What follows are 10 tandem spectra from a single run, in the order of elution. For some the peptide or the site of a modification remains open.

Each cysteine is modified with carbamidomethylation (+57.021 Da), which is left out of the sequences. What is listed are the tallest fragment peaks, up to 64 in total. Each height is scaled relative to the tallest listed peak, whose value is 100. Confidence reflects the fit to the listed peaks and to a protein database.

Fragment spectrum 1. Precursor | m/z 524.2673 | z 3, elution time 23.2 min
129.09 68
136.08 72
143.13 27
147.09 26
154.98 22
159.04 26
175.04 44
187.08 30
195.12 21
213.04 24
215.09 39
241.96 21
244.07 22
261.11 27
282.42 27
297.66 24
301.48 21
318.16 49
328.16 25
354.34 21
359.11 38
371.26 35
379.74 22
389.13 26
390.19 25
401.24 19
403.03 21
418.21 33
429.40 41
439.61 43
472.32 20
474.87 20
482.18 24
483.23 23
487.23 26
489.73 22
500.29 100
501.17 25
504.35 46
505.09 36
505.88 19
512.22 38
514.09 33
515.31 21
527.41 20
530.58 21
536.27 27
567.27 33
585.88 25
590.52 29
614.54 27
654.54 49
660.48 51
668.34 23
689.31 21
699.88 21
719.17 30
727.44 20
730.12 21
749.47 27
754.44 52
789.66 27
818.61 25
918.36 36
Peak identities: 129.09: y1-H2O+ | 136.08: Imm-Y | 147.09: y1+ | 261.11: y2+ | 328.16: b7++ | 429.40: b4+ | 500.29: b5+ | 501.17: b5+ isotope | 504.35: y5+ | 536.27: y10++ | 654.54: b7+ | 754.44: y7+
Peptide: K(+14.02)TGQAPGYSYTAANK
Assignment confidence: strong
Modifications: methylation on K1
Matched intensity: 28%
From protein: Cytochrome c (CYCS, P99999)
Species: Homo sapiens
Residues the ladder does not order: K1-Q4, P6-G7, S9-Y10, T11-A13

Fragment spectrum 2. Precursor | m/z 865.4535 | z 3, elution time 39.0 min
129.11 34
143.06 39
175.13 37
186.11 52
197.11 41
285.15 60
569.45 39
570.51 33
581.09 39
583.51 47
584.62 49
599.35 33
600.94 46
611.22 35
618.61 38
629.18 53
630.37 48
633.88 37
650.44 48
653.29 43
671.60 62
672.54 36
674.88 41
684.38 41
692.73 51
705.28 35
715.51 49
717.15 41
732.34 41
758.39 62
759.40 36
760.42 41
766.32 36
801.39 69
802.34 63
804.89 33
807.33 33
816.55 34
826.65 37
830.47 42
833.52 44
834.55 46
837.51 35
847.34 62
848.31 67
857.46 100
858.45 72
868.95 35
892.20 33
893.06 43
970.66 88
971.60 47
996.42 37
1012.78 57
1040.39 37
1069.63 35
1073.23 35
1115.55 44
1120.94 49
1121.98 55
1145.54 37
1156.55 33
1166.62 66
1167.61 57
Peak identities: 129.11: y1-H2O+ | 143.06: a2+ | 285.15: b3+ | 650.44: b14++ | 684.38: b8+ | 758.39: y7+ | 759.40: y7+ isotope | 857.46: y8+ | 892.20: y17++ | 970.66: y9+ | 971.60: y9+ isotope | 996.42: b11+ | 1069.63: y10+ | 1145.54: b23++ | 1166.62: y11+ | 1167.61: y11+ isotope
Peptide: AVNAN(+0.98)GVGKPSDTSEPVLVEARPGTK
Assignment confidence: moderate

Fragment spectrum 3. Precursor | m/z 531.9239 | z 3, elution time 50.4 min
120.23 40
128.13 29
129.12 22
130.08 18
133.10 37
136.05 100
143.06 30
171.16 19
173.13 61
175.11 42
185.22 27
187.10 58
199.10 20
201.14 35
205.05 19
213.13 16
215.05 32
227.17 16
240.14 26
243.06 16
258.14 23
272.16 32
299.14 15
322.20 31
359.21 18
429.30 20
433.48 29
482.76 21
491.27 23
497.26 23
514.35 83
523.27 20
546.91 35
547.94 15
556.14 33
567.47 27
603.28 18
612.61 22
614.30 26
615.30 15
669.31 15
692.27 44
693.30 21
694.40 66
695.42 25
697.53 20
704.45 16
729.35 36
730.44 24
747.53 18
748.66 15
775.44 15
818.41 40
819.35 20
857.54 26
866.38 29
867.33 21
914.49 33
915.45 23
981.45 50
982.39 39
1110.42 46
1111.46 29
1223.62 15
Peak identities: 120.23: Imm-F | 136.05: Imm-Y | 173.13: a2+ | 175.11: y1+ | 201.14: b2+ | 240.14: b3-H2O+ | 258.14: b3+ | 322.20: y2+ | 433.48: b8++ | 556.14: y8++ | 603.28: y9-H2O++ | 612.61: y9++ | 614.30: y4+ | 669.31: y10++ | 697.53: y11++ | 729.35: y5+ | 866.38: y6+ | 867.33: y6+ isotope | 981.45: y7+ | 982.39: y7+ isotope | 1110.42: y8+ | 1111.46: y8+ isotope | 1223.62: y9+
Peptide: VTGLIEN(+0.98)HDYEFR
Assignment confidence: very strong
Modifications: deamidation on N7
Matched intensity: 42%
From protein: Titin (TTN, Q8WZ42)
Species: Homo sapiens
Residues the ladder does not order: V1-T2, Y10-E11

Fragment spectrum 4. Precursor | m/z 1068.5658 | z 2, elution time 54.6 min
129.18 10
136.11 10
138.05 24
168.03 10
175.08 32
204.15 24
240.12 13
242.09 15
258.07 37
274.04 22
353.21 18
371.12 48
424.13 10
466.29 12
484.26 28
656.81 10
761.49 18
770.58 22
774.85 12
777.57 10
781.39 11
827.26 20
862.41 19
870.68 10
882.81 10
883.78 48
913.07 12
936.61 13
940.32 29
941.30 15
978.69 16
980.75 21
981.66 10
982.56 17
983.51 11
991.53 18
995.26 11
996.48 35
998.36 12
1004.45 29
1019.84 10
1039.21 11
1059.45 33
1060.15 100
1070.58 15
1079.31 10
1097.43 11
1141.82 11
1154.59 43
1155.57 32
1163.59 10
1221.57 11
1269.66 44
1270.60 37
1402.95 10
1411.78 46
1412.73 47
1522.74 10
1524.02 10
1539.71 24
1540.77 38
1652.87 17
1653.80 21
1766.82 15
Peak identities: 136.11: Imm-Y | 175.08: y1+ | 240.12: b2-H2O+ | 258.07: b2+ | 274.04: y2+ | 353.21: b3-H2O+ | 371.12: b3+ | 466.29: b4-H2O+ | 484.26: b4+ | 761.49: y13-H2O++ | 770.58: y13++ | 862.41: y8+ | 883.78: y15++ | 940.32: y16++ | 982.56: b8+ | 983.51: b8+ isotope | 991.53: y9+ | 1059.45: parent-H2O++ | 1154.59: y10+ | 1155.57: y10+ isotope | 1269.66: y11+ | 1270.60: y11+ isotope | 1411.78: y12+ | 1412.73: y12+ isotope | 1522.74: y13-NH3+ | 1539.71: y13+ | 1652.87: y14+ | 1653.80: y14+ isotope
Peptide: EQILLQK(+14.02)DYESASLTEVR
Assignment confidence: strong
Modifications: methylation on K7
Matched intensity: 55%
From protein: Alpha-actinin-2 (ACTN2, P35609)
Species: Homo sapiens
Residues the ladder does not order: E1-Q2, S11-E16

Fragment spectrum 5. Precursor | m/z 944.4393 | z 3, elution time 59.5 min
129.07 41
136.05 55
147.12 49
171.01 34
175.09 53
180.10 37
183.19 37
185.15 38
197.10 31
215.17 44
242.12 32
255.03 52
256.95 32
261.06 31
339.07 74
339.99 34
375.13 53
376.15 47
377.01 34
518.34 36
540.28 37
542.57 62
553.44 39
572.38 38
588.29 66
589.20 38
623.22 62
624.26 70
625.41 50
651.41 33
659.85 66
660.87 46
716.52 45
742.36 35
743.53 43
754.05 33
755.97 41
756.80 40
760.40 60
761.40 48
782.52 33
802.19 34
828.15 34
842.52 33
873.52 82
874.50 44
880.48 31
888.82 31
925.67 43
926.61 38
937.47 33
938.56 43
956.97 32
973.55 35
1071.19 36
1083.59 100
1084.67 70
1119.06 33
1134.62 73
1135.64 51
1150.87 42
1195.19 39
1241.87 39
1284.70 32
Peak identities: 136.05: Imm-Y | 175.09: y1+ | 540.28: y4+ | 760.40: y6+ | 873.52: y7+ | 874.50: y7+ isotope | 938.56: parent-H2O+++ | 1083.59: y9+ | 1084.67: y9+ isotope | 1134.62: y20++ | 1241.87: y22++ | 1284.70: y12+
Peptide: DSM(+15.99)TISW(+31.99)HEPLSDGGSPILGYHVER
Assignment confidence: moderate

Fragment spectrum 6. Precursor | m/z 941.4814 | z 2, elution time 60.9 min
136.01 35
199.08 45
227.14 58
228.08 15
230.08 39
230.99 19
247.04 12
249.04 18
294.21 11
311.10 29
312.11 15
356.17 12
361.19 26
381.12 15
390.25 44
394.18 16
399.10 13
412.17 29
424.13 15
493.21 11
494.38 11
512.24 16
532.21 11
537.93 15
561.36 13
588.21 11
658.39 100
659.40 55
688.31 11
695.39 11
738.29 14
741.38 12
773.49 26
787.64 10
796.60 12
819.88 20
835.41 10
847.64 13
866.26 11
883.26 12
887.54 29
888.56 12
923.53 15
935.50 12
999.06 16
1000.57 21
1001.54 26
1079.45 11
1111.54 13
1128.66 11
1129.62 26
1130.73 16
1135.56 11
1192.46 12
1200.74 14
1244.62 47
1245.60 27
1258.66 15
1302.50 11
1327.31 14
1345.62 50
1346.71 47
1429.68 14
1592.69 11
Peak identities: none made
Peptide: unidentified

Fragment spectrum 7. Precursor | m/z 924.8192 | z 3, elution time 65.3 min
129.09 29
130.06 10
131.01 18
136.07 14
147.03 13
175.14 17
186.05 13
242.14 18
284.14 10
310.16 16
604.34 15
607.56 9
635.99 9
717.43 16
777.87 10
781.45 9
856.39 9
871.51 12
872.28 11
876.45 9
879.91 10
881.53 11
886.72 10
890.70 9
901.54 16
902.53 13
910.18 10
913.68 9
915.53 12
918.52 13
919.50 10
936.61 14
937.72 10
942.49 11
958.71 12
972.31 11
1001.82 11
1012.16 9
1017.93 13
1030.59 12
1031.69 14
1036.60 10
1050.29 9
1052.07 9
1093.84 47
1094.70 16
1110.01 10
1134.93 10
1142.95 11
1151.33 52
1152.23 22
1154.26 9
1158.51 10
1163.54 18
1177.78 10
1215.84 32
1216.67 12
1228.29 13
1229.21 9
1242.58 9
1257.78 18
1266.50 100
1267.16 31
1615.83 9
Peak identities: 175.14: y1+ | 242.14: b2+ | 604.34: y5+ | 717.43: y6+ | 901.54: y8+ | 936.61: b16++ | 972.31: b17++ | 1030.59: y9+ | 1093.84: y19++ | 1151.33: y20++ | 1215.84: y21++ | 1266.50: y22++
Peptide: LQTEN(+0.98)GELSRQLDEKEALISQLTR
Assignment confidence: very strong
Modifications: deamidation on N5
Matched intensity: 36%
From protein: Myosin-7 (MYH7, P12883)
Species: Homo sapiens
Residues the ladder does not order: L1-Q2, G6-K15, S20-T23

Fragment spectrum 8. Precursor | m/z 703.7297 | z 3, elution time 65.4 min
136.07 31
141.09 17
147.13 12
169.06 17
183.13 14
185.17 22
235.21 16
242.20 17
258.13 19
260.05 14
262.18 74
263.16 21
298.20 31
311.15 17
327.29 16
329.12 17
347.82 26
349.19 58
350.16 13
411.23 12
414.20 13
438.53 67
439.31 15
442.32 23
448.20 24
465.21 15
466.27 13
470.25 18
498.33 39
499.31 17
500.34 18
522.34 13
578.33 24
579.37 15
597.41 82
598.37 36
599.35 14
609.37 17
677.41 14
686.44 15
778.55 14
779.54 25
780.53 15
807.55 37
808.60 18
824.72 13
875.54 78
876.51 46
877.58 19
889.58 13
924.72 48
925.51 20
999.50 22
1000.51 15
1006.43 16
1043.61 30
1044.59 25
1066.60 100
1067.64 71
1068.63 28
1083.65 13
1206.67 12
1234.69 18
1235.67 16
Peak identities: 136.07: b2++ | 147.13: y1+ | 242.20: a2+ | 258.13: y2-NH3+ | 347.82: b6++ | 438.53: y7++ | 465.21: y3+ | 498.33: b4+ | 499.31: b4+ isotope | 522.34: y9++ | 578.33: y4+ | 597.41: b5+ | 598.37: b5+ isotope | 677.41: y5+ | 778.55: y6+ | 779.54: a7+ | 807.55: b7+ | 808.60: b7+ isotope | 875.54: y7+ | 876.51: y7+ isotope | 1043.61: y9+ | 1066.60: b10+ | 1067.64: b10+ isotope | 1234.69: b12+ | 1235.67: b12+ isotope
Peptide: LRLDVPISGDPAPTVIW(+3.99)QK
Assignment confidence: strong
Modifications: oxidation to kynurenine on W17
Matched intensity: 52%
From protein: Myosin-binding protein C, cardiac-type (MYBPC3, Q14896)
Species: Homo sapiens
Residues the ladder does not order: L1-R2, L3-D4, S8-D10, P11-A12, W17-Q18

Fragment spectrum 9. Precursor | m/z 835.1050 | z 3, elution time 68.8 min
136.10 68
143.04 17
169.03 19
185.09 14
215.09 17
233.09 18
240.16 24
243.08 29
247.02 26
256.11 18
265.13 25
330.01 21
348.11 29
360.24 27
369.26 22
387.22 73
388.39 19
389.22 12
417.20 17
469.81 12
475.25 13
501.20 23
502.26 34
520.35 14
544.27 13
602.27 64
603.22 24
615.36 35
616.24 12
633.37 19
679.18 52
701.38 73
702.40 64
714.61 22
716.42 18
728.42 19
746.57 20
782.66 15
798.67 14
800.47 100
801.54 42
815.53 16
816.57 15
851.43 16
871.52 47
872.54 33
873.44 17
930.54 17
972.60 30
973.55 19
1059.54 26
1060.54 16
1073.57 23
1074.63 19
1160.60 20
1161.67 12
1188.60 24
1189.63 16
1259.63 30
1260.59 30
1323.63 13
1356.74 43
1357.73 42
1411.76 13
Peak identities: 136.10: Imm-Y | 247.02: b2-H2O+ | 265.13: b2+ | 360.24: b3-H2O+ | 369.26: y3-H2O+ | 387.22: y3+ | 388.39: y3+ isotope | 501.20: y4+ | 502.26: b5-H2O+ | 520.35: b5+ | 602.27: y5+ | 603.22: y5+ isotope | 615.36: b6-H2O+ | 616.24: b6-H2O+ isotope | 633.37: b6+ | 701.38: y6+ | 728.42: b7-H2O+ | 746.57: b7+ | 800.47: y7+ | 801.54: y7+ isotope | 815.53: b8-H2O+ | 871.52: y8+ | 872.54: y8+ isotope | 930.54: b9+ | 972.60: y9+ | 973.55: y9+ isotope | 1059.54: b20++ | 1073.57: y10+ | 1074.63: y10+ isotope | 1160.60: y11+ | 1161.67: y11+ isotope | 1323.63: y12+
Peptide: YTIAALLSPYSYSTTAVVTNPK(+14.02)E
Assignment confidence: moderate
Close rivals: YTIAALLSPYSYSTTAVVTNPKE(+14.02), very weak
Too few site-determining ions to place the modification firmly.
From protein: Transthyretin (TTR, P02766)
Species: Homo sapiens

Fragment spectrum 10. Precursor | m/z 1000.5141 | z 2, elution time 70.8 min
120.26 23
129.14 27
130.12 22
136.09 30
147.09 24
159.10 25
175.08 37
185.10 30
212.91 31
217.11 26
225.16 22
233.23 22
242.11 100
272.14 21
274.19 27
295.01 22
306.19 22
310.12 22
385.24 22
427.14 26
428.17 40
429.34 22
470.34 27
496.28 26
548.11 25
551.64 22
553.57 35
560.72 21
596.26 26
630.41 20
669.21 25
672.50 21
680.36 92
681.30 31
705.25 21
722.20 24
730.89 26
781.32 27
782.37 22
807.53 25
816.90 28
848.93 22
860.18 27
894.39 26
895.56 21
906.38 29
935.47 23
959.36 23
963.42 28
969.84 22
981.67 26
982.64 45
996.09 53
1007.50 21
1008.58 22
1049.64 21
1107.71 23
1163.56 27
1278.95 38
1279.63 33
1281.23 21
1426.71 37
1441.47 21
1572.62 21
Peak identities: 129.14: y1-H2O+ | 136.09: Imm-Y | 147.09: y1+ | 159.10: Imm-W | 225.16: b2-NH3+ | 242.11: b2+ | 310.12: y2+ | 428.17: b3+ | 496.28: y4+ | 553.57: y10++ | 680.36: y6+ | 681.30: y6+ isotope | 705.25: b5-NH3+ | 722.20: b5+ | 781.32: y7+ | 894.39: b7+ or y8+ | 1007.50: y9+ | 1163.56: y11+ | 1572.62: y14+
Peptide: IQWFFN(+0.98)GVLLTPSADYK
Assignment confidence: strong
Modifications: deamidation on N6
Matched intensity: 35%
From protein: Titin (TTN, Q8WZ42)
Species: Homo sapiens
Residues the ladder does not order: I1-Q2, P12-S13, A14-D15

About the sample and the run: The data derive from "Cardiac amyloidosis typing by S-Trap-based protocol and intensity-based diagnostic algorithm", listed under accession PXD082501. Material from Homo sapiens was analysed. The study proposes an S-Trap-based microproteomics workflow on laser-capture microdissected Congo-red-positive areas of endomyocardial biopsies, with an intensity-based scoring algorithm for amyloid typing. Mass spectrometry typing was compared with immunohistochemistry and clinical data in patients with cardiac amyloidosis and inconclusive immunohistochemistry or atypical phenotype. Congo-red-stained endomyocardial biopsy sections; amyloid-rich areas laser-capture microdissected; S-Trap trypsin digestion; label-free nanoLC-MS/MS on Orbitrap Fusion. Enzyme: trypsin. Note that the data were acquired on Orbitrap Fusion with HCD fragmentation. Fragment masses are of low resolution, good to about 0.5 m/z.